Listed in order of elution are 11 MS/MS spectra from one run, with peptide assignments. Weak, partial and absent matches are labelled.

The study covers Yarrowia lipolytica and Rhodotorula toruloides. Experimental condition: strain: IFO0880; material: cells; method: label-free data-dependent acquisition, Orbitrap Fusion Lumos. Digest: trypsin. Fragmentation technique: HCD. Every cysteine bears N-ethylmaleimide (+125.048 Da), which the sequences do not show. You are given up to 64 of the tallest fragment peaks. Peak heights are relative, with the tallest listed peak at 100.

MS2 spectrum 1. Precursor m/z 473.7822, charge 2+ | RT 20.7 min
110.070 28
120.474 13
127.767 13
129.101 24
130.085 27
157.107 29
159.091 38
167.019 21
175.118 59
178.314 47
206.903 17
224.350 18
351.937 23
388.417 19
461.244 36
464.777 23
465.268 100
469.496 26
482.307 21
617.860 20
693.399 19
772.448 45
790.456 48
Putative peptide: RPPNPPLR, 0.85; or none of these, 0.15
Modifications: none; Precursor error: -1.0 ppm; Residues whose order the peaks leave open: P3-N4, P5-L7
Marked peaks:
parent-NH3(2+): 465.268
y1: 175.118
y7: 790.456
b7: 772.448
y1-H2O: 157.107
parent-H2O(2+): 464.777
y4: 482.307
y6: 693.399

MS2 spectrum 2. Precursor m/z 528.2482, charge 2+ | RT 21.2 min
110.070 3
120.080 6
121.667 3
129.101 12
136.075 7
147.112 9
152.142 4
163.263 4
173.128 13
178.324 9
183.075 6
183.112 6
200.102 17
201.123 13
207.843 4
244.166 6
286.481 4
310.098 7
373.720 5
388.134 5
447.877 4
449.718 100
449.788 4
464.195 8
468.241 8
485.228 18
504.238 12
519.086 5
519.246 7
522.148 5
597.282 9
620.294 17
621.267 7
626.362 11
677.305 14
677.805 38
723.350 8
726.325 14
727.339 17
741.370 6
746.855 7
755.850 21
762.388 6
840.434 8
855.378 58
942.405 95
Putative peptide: ISEEEASYK, 0.95
Modifications: none; Precursor error: -0.0 ppm; Residues whose order the peaks leave open: A6-Y8
Marked peaks:
y8: 942.405
y7: 855.378
y6: 726.325
a2: 173.128
b2: 201.123
y1-H2O: 129.101
y5: 597.282
y1: 147.112
y4: 468.241
imm(Y): 136.075
parent-H2O(2+): 519.246
b2-H2O: 183.112
int EEE: 388.134

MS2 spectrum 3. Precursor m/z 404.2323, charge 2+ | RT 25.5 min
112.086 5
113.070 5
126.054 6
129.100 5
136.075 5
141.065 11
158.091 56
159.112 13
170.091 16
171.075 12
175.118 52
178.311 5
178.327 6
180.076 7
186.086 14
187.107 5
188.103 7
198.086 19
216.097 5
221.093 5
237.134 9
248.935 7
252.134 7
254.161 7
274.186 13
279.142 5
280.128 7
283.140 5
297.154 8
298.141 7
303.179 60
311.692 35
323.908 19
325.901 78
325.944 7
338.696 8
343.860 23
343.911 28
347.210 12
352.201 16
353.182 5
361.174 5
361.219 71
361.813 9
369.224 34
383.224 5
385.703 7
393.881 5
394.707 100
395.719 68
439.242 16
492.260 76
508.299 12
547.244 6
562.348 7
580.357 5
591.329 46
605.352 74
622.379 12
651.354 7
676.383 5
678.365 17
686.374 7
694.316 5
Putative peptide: unknown

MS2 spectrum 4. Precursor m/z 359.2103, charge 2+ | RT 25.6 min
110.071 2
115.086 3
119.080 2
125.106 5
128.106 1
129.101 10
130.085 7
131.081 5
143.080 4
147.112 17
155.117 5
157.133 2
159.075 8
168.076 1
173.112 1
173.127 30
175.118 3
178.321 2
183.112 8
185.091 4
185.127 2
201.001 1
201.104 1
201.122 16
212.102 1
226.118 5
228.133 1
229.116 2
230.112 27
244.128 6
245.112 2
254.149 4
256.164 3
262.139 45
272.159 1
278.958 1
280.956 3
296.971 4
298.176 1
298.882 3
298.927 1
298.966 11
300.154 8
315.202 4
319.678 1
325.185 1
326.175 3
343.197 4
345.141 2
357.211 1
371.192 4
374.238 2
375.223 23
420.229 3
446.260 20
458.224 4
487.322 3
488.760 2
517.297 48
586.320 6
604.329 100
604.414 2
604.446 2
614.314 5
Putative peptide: LSAALDK, 0.90
Modifications: none; Precursor error: -1.1 ppm; Residues whose order the peaks leave open: none
Marked peaks:
y6: 604.329
y5: 517.297
y2: 262.139
a2: 173.127
int SAA: 230.112
y3: 375.223
y4: 446.260
y1: 147.112
b2: 201.122
y1-H2O: 129.101
int SA: 159.075
int ALD: 300.154
b2-H2O: 183.112
y1-NH3: 130.085
y2-H2O: 244.128
y6-H2O: 586.320
int SA-CO: 131.081
b3-H2O: 254.149
int AA: 143.080
a4: 315.202
int AALD: 371.192
b4: 343.197
int AAL: 256.164
int AA-CO: 115.086
int AL: 185.127
int AL-CO: 157.133
int LD: 229.116
y2-NH3: 245.112
b4-H2O: 325.185
b3: 272.159
int SAA-H2O: 212.102
y3-H2O: 357.211

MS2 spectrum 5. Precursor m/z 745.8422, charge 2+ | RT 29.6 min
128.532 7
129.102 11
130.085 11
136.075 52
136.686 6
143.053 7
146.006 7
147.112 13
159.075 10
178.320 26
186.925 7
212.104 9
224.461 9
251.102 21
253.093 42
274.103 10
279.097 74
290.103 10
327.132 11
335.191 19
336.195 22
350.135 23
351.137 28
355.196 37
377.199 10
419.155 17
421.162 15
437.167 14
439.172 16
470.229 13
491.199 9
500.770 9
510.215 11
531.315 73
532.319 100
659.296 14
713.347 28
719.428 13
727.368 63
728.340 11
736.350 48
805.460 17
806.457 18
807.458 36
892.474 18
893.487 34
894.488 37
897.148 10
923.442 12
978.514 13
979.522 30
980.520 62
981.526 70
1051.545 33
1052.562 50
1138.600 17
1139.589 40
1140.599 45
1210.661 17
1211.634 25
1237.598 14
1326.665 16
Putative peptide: no peptide assigned

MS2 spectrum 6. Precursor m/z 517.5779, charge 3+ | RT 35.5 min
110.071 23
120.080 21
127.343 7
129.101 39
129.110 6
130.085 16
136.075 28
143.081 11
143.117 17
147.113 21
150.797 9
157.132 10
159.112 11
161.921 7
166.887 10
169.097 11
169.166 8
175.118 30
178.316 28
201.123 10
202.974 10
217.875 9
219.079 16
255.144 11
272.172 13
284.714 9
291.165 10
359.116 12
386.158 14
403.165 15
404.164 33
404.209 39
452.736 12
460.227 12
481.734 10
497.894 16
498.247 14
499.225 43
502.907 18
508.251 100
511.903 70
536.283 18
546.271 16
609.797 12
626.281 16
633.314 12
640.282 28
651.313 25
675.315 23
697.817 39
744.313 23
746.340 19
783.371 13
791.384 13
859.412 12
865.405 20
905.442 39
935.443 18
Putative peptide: RCIMDRDTYPR, 0.98
Modifications: only the fixed ones; Precursor error: -0.7 ppm; Residues whose order the peaks leave open: C2-I3, M4-D5, T8-Y9
Marked peaks:
parent-NH3(3+): 511.903
b7-H2O(2+): 499.225
y10(2+): 697.817
y6(2+): 404.209
y1: 175.118
b9(2+): 640.282
imm(Y): 136.075
y5: 651.313
b5: 744.313
y4: 536.283
b3: 498.247
y2: 272.172
y2-NH3: 255.144

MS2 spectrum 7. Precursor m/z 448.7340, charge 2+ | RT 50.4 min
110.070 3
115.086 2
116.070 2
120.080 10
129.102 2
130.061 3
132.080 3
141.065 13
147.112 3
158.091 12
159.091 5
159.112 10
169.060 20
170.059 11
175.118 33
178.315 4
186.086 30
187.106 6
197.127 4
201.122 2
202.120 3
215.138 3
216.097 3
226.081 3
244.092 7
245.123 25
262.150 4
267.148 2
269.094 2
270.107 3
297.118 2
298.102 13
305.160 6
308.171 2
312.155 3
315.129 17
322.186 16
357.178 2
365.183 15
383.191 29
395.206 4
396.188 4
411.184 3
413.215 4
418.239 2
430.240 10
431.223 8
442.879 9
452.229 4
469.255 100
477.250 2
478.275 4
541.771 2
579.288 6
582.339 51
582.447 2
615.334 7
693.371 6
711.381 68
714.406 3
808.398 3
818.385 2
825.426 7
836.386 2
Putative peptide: ANEIFFR, 0.95
Modifications: none; Precursor error: -2.0 ppm; Residues whose order the peaks leave open: none
Marked peaks:
y3: 469.255
y5: 711.381
y4: 582.339
y1: 175.118
b2: 186.086
b2-NH3: 169.060
b3: 315.129
y2: 322.186
b3-NH3: 298.102
a2: 158.091
imm(F): 120.080
y6: 825.426
int NE: 244.092
y5-H2O: 693.371
y2-NH3: 305.160
y3-NH3: 452.229
y6(2+): 413.215
y6-NH3: 808.398
int NE-H2O: 226.081
int NE-CO: 216.097
b4-NH3: 411.184
int NEI: 357.178
b3-H2O: 297.118

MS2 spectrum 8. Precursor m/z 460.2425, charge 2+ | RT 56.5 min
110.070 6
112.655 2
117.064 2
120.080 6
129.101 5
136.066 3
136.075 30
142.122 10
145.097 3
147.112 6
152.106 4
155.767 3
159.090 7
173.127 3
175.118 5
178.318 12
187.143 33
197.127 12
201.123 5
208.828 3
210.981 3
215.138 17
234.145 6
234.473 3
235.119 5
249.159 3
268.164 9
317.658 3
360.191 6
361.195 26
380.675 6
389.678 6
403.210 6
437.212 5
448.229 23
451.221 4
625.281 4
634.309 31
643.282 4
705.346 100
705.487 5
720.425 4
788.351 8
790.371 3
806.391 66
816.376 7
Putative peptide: ITAWSWR, 0.95
Modifications: none; Precursor error: -0.8 ppm; Residues whose order the peaks leave open: none
Marked peaks:
y5: 705.346
y6: 806.391
a2: 187.143
y4: 634.309
y2: 361.195
y3: 448.229
b2: 215.138
b2-H2O: 197.127
b3-H2O: 268.164
imm(W): 159.090
y1: 175.118
y4(2+): 317.658

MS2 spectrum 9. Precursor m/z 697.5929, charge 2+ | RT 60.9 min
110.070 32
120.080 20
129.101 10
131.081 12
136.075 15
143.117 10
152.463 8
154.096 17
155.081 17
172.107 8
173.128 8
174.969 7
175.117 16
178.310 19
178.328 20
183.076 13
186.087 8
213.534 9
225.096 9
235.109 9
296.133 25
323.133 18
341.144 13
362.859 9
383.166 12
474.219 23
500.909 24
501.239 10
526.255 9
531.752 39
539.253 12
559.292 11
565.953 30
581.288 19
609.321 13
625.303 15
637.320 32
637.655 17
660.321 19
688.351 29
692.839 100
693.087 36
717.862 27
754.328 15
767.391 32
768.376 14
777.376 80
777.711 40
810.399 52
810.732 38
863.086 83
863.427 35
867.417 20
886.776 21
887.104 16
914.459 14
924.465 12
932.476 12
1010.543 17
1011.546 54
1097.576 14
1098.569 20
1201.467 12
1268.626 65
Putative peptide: not identified

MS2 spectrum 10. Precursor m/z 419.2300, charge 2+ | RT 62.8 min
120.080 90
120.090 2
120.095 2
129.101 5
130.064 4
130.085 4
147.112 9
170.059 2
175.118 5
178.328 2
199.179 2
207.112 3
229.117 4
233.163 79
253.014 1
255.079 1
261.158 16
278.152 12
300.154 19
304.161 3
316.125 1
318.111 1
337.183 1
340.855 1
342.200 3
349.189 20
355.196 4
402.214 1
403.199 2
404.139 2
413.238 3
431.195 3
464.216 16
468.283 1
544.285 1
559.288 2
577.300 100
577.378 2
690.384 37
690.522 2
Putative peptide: FLLDAMK, 0.98
Modifications: none; Precursor error: -1.4 ppm; Residues whose order the peaks leave open: none
Marked peaks:
y5: 577.300
imm(F): 120.080
a2: 233.163
y6: 690.384
y3: 349.189
int LDA: 300.154
b2: 261.158
y4: 464.216
y2: 278.152
y1: 147.112
y1-H2O: 129.101
int LD: 229.117
y1-NH3: 130.085
int LDAM: 431.195
int LLDA: 413.238
int LLD: 342.200
y5-H2O: 559.288
y6-NH3(2+): 337.183
int DAM: 318.111

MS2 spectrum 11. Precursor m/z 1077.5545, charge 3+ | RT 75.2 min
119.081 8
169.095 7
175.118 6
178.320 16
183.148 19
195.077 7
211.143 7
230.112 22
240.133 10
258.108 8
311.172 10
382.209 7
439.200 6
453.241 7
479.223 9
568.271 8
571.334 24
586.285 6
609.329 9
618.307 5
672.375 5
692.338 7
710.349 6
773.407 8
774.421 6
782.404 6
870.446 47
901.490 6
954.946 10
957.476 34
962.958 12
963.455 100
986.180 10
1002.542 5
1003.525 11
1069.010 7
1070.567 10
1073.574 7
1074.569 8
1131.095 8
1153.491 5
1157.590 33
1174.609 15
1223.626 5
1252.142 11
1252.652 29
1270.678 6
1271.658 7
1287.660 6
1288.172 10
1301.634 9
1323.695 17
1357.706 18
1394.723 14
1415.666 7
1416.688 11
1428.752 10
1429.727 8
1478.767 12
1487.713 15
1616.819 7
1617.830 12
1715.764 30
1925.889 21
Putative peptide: SSTPAAAAAGVSSTTLQISTASISISPPASYAHK, 0.90
Modifications: none; Precursor error: -1.5 ppm; Residues whose order the peaks leave open: S1-P4, V11-I18, S19-T20, P28-K34
Marked peaks:
y8: 870.446
y9: 957.476
y11: 1157.590
y12-H2O: 1252.652
y13: 1357.706
y16 iso1: 1617.830
y25(2+): 1252.142
y10: 1070.567
int PAAA: 311.172
y26(2+) iso1: 1288.172
int PAA: 240.133
y14: 1428.752
b7-H2O: 568.271
y30(2+): 1429.727
y7: 773.407
b3-H2O: 258.108
y16: 1616.819
int PAAAA: 382.209
int PAAAAA: 453.241
b7: 586.285
y12: 1270.678
b9-H2O: 710.349
y26(2+): 1287.660
y24(2+): 1223.626
Looks chimeric with: TQPICANCATQTTPLWR/2 at m/z 1077.51, with y1 175.118, b2 230.112, y4 571.334, y7 901.490, y9 1073.574, y10 1301.634, y11 1415.666